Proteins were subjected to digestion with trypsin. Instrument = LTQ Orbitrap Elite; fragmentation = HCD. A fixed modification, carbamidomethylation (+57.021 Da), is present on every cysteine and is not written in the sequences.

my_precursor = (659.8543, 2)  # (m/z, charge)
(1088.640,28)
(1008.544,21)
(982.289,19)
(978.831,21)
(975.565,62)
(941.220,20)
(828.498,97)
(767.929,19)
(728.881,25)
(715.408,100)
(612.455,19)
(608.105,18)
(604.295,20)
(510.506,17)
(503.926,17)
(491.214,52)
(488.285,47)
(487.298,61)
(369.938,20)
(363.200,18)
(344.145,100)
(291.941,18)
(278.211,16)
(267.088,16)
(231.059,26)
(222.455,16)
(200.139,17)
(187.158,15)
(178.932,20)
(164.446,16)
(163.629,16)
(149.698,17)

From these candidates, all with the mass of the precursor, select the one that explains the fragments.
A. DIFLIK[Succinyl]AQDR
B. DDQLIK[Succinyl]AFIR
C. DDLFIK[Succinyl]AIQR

Option C: DDLFIK[Succinyl]AIQR.

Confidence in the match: firm, 99%
Assigned peaks: 231.059 -> b2, 344.145 -> b3, 487.298 -> y4, 488.285 -> y7++, 491.214 -> b4, 604.295 -> b5, 715.408 -> y5, 828.498 -> y6, 975.565 -> y7, 1088.640 -> y8